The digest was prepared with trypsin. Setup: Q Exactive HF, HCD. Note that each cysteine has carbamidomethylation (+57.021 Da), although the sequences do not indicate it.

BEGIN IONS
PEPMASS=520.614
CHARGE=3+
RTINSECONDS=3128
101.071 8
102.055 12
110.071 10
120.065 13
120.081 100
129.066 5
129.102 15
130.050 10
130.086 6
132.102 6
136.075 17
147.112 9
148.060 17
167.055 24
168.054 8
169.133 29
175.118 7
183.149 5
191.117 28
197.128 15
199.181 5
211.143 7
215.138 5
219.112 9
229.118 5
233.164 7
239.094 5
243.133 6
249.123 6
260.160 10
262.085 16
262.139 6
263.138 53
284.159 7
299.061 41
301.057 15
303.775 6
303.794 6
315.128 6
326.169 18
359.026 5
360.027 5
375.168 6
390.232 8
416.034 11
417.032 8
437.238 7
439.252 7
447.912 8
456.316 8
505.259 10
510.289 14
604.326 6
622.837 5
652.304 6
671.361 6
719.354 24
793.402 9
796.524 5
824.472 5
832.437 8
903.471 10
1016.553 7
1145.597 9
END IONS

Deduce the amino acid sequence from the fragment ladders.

The precursor m/z of 520.614 at charge 3+ translates to a neutral mass of 1558.820 Da.

y ions in order from the C-terminus, measured from water plus a proton (19.018):
y1 147.112: +128.094 = K
y2 262.139: +115.027 = D
y3 390.232: +128.093 = K
y4 505.259: +115.027 = D
y5 604.326: +99.067 = V
y6 719.354: +115.028 = D
y7 832.437: +113.083 = L/I
y8 903.471: +71.034 = A
y9 1016.553: +113.082 = L/I
y10 1145.597: +129.044 = E
Taking the last y ion from MH+ leaves 414.23 = a gap, not read here

Reading, N- to C-terminus: [414.23 Da]ELALDVDKDK (unresolved stretches are given as masses). L is written for L/I.

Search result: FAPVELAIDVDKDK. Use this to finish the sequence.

414.23: FAPV, 414.227 by calculation
Calculated mass 1558.824 Da; observed 1558.820 Da.

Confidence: 99%
Assignments:
mz,ion
102.06,E immonium
120.08,F immonium
129.10,y1-H2O
130.09,y1-NH3
147.11,y1
191.12,a2
219.11,b2
262.14,y2
326.17,PVE internal
390.23,y3
439.25,PVEL internal
447.91,y12(3+)
505.26,y4
510.29,PVELA internal
604.33,y5
622.84,y11(2+)
671.36,y12(2+)
719.35,y6
832.44,y7
903.47,y8
1016.55,y9
1145.60,y10